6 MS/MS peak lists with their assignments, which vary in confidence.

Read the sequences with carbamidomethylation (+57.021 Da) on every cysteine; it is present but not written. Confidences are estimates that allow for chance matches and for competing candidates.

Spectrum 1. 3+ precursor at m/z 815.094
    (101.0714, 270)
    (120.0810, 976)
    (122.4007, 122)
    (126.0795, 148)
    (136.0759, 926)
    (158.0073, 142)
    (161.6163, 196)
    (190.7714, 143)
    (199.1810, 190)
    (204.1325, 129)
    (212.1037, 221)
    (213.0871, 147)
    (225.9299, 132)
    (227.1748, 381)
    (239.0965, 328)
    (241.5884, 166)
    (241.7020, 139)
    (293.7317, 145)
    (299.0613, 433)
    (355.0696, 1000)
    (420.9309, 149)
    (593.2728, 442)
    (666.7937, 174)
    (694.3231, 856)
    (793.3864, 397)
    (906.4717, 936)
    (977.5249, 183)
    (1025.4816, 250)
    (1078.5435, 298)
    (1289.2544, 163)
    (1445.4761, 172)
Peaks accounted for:
y5	593.2728
y6	694.3231
y7	793.3864
y8	906.4717
y9	977.5249
y10	1078.5435
b2	227.1748
b9	1025.4816
a2	199.1810
imm. Q	101.0714
imm. F	120.0810
imm. Y	136.0759
Likeliest peptide: LLTDSFANYVIQTAIVTSTEEK
Match probability: 0.90
Intensity explained: 59%
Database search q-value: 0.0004
Order taken from the database: T3-Y9, V10-Q12, S18-K22

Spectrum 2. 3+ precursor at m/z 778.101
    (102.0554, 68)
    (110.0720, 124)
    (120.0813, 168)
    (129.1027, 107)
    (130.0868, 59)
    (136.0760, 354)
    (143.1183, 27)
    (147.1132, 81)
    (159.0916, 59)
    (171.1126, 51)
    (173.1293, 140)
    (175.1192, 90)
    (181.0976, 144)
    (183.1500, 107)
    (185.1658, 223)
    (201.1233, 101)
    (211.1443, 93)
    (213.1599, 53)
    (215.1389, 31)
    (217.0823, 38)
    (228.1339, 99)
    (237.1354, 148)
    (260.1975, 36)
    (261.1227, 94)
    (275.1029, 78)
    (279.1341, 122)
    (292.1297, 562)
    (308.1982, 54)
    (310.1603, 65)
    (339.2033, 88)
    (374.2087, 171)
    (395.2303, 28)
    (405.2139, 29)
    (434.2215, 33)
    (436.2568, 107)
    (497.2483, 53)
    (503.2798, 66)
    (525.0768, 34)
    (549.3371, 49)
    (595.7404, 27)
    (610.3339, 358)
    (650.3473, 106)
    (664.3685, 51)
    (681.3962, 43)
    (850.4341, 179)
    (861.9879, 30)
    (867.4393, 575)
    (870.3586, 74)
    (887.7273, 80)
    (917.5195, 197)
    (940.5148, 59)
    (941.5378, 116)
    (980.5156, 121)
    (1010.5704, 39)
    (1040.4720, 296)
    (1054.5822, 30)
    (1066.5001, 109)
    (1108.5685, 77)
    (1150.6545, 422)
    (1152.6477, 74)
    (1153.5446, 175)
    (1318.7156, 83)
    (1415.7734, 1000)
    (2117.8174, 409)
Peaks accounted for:
y1	175.1192
y7	867.4393
y7^2	434.2215
y8	980.5156
y9	1108.5685
y11	1318.7156
y12	1415.7734
y15^2	861.9879
b2	237.1354
b4	497.2483
b5	610.3339
b8	917.5195
internal-IPP	308.1982
internal-PLQ	339.2033
internal-PYI	374.2087
internal-PPLQ	436.2568
internal-PPLQL	549.3371
internal-PYIPPL	681.3962
imm. H	110.0720
imm. Y	136.0760
Likeliest peptide: VHPYIPPLPPLQLPYLSTMR
Match probability: 0.90
Intensity explained: 43%
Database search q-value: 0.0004
Order taken from the database: V1-H2, P3-Y4, P6-L8, P10-L11, P14-M19

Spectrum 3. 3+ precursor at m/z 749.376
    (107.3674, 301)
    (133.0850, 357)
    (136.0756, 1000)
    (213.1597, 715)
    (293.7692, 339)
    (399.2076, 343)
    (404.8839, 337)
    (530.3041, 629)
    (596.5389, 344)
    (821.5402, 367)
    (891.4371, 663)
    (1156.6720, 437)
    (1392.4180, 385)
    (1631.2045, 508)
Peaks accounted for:
y5	530.3041
y8	891.4371
b2	213.1597
Likeliest peptide: VLTPEDAMVALNTTMEGLNAR
Match probability: 0.60

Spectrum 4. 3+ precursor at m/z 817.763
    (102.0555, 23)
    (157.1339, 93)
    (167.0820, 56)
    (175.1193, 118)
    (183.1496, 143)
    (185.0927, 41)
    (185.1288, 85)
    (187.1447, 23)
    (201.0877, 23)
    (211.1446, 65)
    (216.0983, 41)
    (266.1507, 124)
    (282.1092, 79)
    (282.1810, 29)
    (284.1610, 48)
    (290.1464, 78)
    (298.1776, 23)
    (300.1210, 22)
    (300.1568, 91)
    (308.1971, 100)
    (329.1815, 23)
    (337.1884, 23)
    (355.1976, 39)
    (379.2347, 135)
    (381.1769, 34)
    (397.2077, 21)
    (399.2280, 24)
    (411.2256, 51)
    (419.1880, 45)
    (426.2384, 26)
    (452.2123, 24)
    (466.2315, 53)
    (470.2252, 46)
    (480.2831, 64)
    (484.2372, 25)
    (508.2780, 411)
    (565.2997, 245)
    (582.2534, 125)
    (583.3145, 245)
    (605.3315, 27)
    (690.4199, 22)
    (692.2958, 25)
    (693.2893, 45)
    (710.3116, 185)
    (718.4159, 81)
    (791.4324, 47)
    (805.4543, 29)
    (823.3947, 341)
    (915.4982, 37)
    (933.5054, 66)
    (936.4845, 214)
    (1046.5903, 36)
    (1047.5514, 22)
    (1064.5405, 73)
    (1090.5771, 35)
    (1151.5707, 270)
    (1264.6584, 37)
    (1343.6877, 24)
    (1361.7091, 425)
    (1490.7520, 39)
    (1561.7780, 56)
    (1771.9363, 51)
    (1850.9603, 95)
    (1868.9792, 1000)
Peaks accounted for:
y1	175.1193
y2	290.1464
y3	419.1880
y4	582.2534
y5	710.3116
y6	823.3947
y7	936.4845
y8	1064.5405
y9	1151.5707
y10	1264.6584
y11	1361.7091
y12	1490.7520
y13	1561.7780
y15	1771.9363
y16	1868.9792
b2	185.1288
b3	300.1568
b4	397.2077
b5	484.2372
b6	583.3145
b11	1090.5771
y5-H2O	692.2958
y5-NH3	693.2893
y11-H2O	1343.6877
y16-H2O	1850.9603
b5-H2O	466.2315
b6-H2O	565.2997
a2	157.1339
internal-PS-H2O	167.0820
internal-PI-CO	183.1496
internal-PS	185.0927
internal-AE	201.0877
internal-PI	211.1446
internal-SQ	216.0983
internal-PSV-H2O	266.1507
internal-DPS-H2O	282.1092
internal-PIA	282.1810
internal-PSV	284.1610
internal-PIS	298.1776
internal-DPS	300.1210
internal-PPI	308.1971
internal-ISQ	329.1815
internal-PPIA	379.2347
internal-PIAE	411.2256
internal-PISQ	426.2384
internal-PPIAE	508.2780
internal-PPIAEP	605.3315
imm. E	102.0555
Likeliest peptide: ALDPSVPPIAEPISQLLQYEDR
Match probability: 0.99
Intensity explained: 90%
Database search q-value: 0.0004
Order taken from the database: A1-L2, P8-I9

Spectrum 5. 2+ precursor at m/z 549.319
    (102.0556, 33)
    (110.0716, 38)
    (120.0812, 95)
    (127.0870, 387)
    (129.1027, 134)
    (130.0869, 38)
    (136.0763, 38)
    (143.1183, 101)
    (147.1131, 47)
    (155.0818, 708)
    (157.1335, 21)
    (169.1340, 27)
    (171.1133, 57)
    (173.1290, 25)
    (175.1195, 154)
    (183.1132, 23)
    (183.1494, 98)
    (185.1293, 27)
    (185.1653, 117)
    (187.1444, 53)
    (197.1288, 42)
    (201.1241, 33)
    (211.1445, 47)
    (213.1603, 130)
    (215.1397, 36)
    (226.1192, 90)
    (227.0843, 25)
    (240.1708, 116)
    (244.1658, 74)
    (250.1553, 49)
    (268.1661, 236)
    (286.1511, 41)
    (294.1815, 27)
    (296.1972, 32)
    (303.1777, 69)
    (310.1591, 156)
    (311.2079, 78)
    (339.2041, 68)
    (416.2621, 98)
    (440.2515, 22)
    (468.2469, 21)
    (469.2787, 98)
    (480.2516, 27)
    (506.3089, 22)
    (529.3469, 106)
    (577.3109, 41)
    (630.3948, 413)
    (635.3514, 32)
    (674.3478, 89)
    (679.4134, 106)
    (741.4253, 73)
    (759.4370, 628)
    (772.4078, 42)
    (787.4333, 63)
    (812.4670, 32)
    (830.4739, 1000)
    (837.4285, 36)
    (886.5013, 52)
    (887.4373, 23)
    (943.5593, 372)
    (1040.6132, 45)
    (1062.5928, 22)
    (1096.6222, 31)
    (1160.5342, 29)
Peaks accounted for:
y1	175.1195
y2	303.1777
y3	416.2621
y4	529.3469
y5	630.3948
y6	759.4370
y7	830.4739
y8	943.5593
y9	1040.6132
b2	155.0818
b3	268.1661
b4	339.2041
b5	468.2469
y2-NH3	286.1511
y6-H2O	741.4253
y7-H2O	812.4670
b3-H2O	250.1553
a2	127.0870
a3	240.1708
a4	311.2079
a5	440.2515
internal-LA-CO	157.1335
internal-PL-CO	183.1494
internal-LA	185.1293
internal-TL-CO	187.1444
internal-TL-H2O	197.1288
internal-PL	211.1445
internal-TL	215.1397
imm. E	102.0556
Likeliest peptide: GPLAETLLQR
Match probability: 0.99
Intensity explained: 72%
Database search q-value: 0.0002
Order taken from the database: none

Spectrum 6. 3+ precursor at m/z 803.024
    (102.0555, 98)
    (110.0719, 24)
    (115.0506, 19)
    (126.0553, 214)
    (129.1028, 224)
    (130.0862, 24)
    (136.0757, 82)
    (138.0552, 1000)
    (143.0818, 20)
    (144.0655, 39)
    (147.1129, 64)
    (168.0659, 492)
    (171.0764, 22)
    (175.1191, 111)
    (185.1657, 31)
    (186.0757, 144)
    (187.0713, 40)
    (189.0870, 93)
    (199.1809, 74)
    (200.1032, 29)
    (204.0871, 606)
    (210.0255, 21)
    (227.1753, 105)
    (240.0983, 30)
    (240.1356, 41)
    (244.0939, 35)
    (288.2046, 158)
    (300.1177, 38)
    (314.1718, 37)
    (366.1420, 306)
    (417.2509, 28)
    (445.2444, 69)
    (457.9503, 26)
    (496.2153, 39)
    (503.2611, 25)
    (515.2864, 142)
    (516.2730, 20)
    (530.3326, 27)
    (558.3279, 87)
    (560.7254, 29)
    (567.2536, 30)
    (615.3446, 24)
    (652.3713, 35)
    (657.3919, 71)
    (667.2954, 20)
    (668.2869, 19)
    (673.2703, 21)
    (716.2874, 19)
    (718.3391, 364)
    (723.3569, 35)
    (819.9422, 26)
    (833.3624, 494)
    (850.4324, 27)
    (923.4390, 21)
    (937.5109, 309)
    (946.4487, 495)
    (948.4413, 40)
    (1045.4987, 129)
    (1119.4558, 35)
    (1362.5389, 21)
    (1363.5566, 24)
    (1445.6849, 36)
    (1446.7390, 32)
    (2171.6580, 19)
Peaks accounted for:
y1	175.1191
y2	288.2046
y6	718.3391
y7	833.3624
y8	946.4487
y9	1045.4987
b2	189.0870
b10	1119.4558
b13	1362.5389
b2-H2O	171.0764
b3-H2O	300.1177
b13-NH3^2	673.2703
internal-EGG	244.0939
imm. E	102.0555
Likeliest peptide: STEAKPDTCEGGEVIDGEEDLR
Match probability: 0.90
Intensity explained: 30%
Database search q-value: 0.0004
Order taken from the database: S1-T2, E3-E10, G11-E13, G17-D20

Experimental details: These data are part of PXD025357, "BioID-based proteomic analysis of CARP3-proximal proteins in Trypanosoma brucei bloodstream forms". Source species: Trypanosoma brucei. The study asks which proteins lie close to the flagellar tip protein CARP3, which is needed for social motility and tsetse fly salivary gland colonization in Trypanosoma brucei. BioID streptavidin enrichment; short SDS-PAGE single band, reduction, alkylation, in-gel trypsin digest; nanoLC C18 108 min gradient on Q Exactive, positive mode, top-12 data-dependent HCD. enzyme=trypsin. For these measurements the instrument was Q Exactive. Fragment peaks have been charge-reduced to 1+ wherever their charge could be determined.